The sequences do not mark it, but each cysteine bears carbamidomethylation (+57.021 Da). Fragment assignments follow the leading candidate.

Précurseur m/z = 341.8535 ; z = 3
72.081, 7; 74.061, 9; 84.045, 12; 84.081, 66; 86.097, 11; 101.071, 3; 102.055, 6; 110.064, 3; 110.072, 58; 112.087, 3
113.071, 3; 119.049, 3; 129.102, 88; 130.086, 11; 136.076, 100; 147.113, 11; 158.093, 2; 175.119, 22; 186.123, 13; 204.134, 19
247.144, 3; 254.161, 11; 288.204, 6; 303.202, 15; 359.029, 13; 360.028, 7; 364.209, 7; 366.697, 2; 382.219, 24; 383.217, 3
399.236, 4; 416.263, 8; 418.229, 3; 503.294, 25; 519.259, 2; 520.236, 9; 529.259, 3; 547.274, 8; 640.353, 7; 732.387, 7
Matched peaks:
- y1+ +K, 147.113
- y1++, 74.061
- y2+ +G, 204.134
- y3+ +V, 303.202
- y4+ +D, 418.229
- y5+ +E, 547.274
- y7+ +GK, 732.387
- y7++, 366.697
- y1-H2O+, 129.102
- y1-NH3+, 130.086
- y2-H2O+, 186.123
- y5-H2O+, 529.259
- immonium V, 72.081
- immonium E-H2O, 84.045
- immonium K-NH3, 84.081
- immonium E, 102.055
- immonium Y, 136.076
Putative peptide: YKGKEDVGK, secure, 99%
Modifications: none | Formula: C45H74N12O15 | Monoisotopic mass: 1022.5397 Da | Explained intensity: 62% | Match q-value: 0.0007 | From protein: Protein RER1 (Rer1, Q9CQU3) | Measured neutral mass: 1022.539 Da | Order not fixed by the main ion series: Y1-K2, G3-K4

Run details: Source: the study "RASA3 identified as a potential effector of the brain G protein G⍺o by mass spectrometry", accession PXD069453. Sample source (organism): Mus musculus. The study asks whether activated Gαo directly binds effector proteins in the brain. Gαo complexes were immunopurified from mouse brain lysates pretreated with GDP or GTPγS, with control IgG immunoprecipitations as negative controls, in triplicate, and analysed by LC-MS/MS to find proteins enriched with active Gαo. The sample: material: whole brain lysate immunoprecipitate; treatment: anti-Gαo IP, GDP; dose: 100 µM nucleotide; extract: gel plug in-gel tryptic digest. Proteolysis was carried out with trypsin. Measured on Q Exactive Plus.